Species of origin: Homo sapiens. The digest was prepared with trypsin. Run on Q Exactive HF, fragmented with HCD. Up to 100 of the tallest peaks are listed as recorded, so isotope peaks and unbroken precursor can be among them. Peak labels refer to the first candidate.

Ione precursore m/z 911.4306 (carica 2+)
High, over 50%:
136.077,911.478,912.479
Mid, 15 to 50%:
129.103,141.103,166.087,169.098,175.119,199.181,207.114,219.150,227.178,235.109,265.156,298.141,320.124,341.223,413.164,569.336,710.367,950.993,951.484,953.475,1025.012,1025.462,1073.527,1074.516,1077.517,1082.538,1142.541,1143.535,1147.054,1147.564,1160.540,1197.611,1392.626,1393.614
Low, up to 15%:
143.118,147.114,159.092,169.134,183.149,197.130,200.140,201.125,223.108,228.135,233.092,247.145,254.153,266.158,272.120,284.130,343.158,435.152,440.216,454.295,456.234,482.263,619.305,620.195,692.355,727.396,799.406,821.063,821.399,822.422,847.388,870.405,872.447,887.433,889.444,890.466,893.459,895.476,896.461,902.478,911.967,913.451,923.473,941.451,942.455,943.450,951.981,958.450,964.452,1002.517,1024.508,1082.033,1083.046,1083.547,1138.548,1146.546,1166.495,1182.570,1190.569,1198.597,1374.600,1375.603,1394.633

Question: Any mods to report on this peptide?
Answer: Yes. Modification entry: carbamidomethylation on C8.

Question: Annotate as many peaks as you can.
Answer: 166.087 [y1], 265.156 [y2], 227.178 [b2], 341.223 [b3], 454.295 [b4], 569.336 [b5], 727.396 [b7], 887.433 [b8], 958.450 [b9], 1160.540 [b11], 247.145 [y2-H2O], 710.367 [b7-NH3], 870.405 [b8-NH3], 941.451 [b9-NH3], 1142.541 [b11-H2O], 1392.626 [b13-H2O], 199.181 [a2], 136.077 [imm(Y)], 266.158 [y2 13C], 1143.535 [b11-H2O 13C]

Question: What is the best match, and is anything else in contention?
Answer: LLNLDGTC(cam)ADSYSFVF
Probability correct: 0.99

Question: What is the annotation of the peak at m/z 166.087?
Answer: m/z 166.087 corresponds to y1, i.e. the last residue (F), charge 1+.

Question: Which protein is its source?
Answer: Retinol-binding protein 4 (RBP4, P02753), residues 140 to 155.

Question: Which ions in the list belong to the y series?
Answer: y1 and y2.